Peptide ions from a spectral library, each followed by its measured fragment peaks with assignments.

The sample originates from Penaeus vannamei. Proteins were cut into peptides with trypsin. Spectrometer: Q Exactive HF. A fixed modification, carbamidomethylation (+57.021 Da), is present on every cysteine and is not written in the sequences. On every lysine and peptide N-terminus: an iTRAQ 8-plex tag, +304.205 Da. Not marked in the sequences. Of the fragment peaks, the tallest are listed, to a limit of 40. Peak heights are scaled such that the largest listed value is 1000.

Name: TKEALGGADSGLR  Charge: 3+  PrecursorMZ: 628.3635
110.071[424]
141.093[156]
143.099[257]
145.100[371]
147.110[144]
159.104[116]
161.111[120]
163.111[320]
175.119[600] y1
201.181[895]
203.184[209]
219.193[704]
221.194[168]
305.208[226]
321.201[288]
323.217[208]
362.229[136]
419.778[180] b2(2+)
432.256[1000] y4
451.315[206]
484.303[401] b3(2+)
519.822[385] b4(2+)
576.363[227] b5(2+)
620.350[144]
622.358[139] prec-18(3+)
726.420[260] b9(2+)
732.363[461] y8
739.422[135] y12(2+)
780.926[130]
789.437[173] b11-18(2+)
789.939[664] b11-17(2+)
798.441[139] b11(2+)
832.950[289]
845.449[230] y9
860.990[129]
861.984[380]
869.996[173]
870.988[341]
916.482[227] y10
1045.521[143] y11
Reliability: near certain

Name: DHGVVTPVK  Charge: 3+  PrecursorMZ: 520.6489
110.071[764] immonium H
141.093[209]
145.099[203]
149.045[168]
156.076[152]
158.108[380]
159.103[240]
160.116[178]
163.111[187]
167.055[198]
170.117[494]
172.124[879]
174.131[554]
175.119[182]
201.182[508]
203.102[241]
203.183[192]
219.193[538]
231.097[165]
233.164[744]
240.096[253]
253.078[182]
261.159[433]
279.150[249] b2(2+)
299.061[562]
301.058[247]
305.207[196] whole tag
307.661[778] b3(2+)
316.704[172]
343.197[265]
357.195[325] b4(2+)
410.264[302]
410.768[412]
451.314[1000] y1
468.812[269]
522.355[570]
633.388[200]
647.432[264] y3
650.415[157]
779.451[298]
Reliability: near certain

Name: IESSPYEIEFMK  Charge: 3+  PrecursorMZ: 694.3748
102.055[227] immonium E
104.053[102] immonium M
110.071[185]
130.065[120]
136.075[308] immonium Y
141.093[106]
143.101[154]
145.099[225]
147.110[110]
159.091[141]
163.111[97]
175.119[109]
201.182[473]
203.183[106]
215.139[126] int EI-28
219.192[508]
221.194[140]
233.129[154] int PY-28
243.133[127] int EI
253.078[130]
261.123[115] int PY
305.209[243] whole tag
343.194[121]
352.198[127]
376.241[127]
390.164[202] int PYE
400.726[105]
404.275[95]
418.292[358] b1
425.176[120]
451.315[1000] y1
496.212[89]
547.339[193] b2
582.357[389] y2
703.391[313] b4-18
721.401[410] b4
729.426[325] y3
858.465[137] y4
981.516[188] b6
1110.558[481] b7
Reliability: near certain

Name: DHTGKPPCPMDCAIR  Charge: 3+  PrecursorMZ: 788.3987
110.071[221] immonium H
141.092[120]
143.098[306]
145.099[443]
147.110[180]
163.110[246]
175.119[548] y1
201.182[1000]
203.183[169]
219.150[120]
219.192[759]
221.194[170]
294.155[136]
305.209[286] whole tag
323.217[259]
420.236[913] b1
429.731[310]
441.221[127]
451.310[164]
465.243[122]
487.242[121]
519.269[559] y4
557.295[232] b2
574.334[450] b5(2+)
608.766[457] y10(2+)
665.827[170]
673.391[134]
732.391[116]
739.360[196]
780.385[142]
843.464[158]
858.455[150]
862.389[392] y7
929.486[130]
972.483[131] y14(2+)
973.478[230]
1029.991[226] b13-17(2+)
1119.469[265] y9
1216.524[825] y10
1272.598[132]
Reliability: near certain

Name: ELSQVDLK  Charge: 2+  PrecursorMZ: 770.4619
110.071[103]
136.076[147]
143.101[245]
143.110[139]
145.099[363]
145.110[140]
161.110[91]
163.111[179]
188.110[143]
201.182[1000]
219.192[862]
305.210[205] whole tag
434.253[877] b1
451.315[548] y1
494.269[92]
547.337[301] b2
564.400[431] y2
634.368[148] b3
636.355[83]
679.427[149] y3
744.420[116] b4-18
761.450[92] prec-18(2+)
761.965[110]
762.430[234] b4
778.502[97] y4
861.498[174] b5
878.478[178]
976.522[394] b6
991.560[114]
993.591[143] y6
1089.607[175] b7
1090.628[145]
1106.673[151] y7
1217.702[86]
1235.715[460]
1236.721[471]
1321.736[178]
1379.798[95]
1397.812[155]
1398.833[102]
Reliability: near certain